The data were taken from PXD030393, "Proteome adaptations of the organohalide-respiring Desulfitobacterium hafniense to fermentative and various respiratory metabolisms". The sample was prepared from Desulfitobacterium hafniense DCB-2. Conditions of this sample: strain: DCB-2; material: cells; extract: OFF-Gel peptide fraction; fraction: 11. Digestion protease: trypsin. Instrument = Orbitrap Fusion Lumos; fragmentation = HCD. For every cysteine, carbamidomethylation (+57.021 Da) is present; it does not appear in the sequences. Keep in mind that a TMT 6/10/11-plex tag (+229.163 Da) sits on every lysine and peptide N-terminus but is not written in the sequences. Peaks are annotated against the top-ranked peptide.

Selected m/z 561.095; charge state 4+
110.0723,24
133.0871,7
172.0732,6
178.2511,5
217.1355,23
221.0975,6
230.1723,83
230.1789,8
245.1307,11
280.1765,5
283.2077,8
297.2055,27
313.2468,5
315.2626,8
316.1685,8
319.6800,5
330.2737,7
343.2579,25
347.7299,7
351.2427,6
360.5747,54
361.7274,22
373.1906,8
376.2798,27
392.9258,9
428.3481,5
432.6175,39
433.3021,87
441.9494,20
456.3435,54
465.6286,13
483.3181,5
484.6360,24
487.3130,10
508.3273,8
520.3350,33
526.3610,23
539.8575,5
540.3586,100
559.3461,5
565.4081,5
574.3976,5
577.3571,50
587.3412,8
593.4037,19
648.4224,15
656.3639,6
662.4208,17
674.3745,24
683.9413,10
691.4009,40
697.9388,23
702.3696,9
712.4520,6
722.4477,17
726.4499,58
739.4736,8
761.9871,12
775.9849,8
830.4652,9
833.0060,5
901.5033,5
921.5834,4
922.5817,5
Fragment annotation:
m/z 376.2798: y1
m/z 433.3021: y2
m/z 520.3350: y3
m/z 577.3571: y4
m/z 691.4009: y5
m/z 343.2579: b1
m/z 456.3435: b2
m/z 593.4037: b3
m/z 297.2055: b3++
m/z 722.4477: b4
m/z 361.7274: b4++
m/z 540.3586: b5++
m/z 360.5747: b5+++
m/z 392.9258: b6+++
m/z 662.4208: b7++
m/z 441.9494: b7+++
m/z 697.9388: b8++
m/z 465.6286: b8+++
m/z 726.4499: b9++
m/z 484.6360: b9+++
m/z 775.9849: b10++
m/z 833.0060: b11++
m/z 559.3461: y4-H2O
m/z 280.1765: y4-H2O++
m/z 674.3745: y5-NH3
m/z 830.4652: y7-NH3
m/z 901.5033: y8-NH3
m/z 315.2626: a1
m/z 428.3481: a2
m/z 565.4081: a3
m/z 172.0732: internal NG
m/z 217.1355: internal PF-CO
m/z 245.1307: internal PF
m/z 316.1685: internal PFA
m/z 373.1906: internal PFAG
m/z 487.3130: internal EK
m/z 110.0723: Imm-H
m/z 230.1723: whole tag
Peptide candidates:
  LLHEKPFAGVNGSGK - 0.99
Chemical formula: C94[13C]12H172N23[15N]3O26
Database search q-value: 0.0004
Measured neutral mass: 2240.351 Da
Stretches of unproven order: none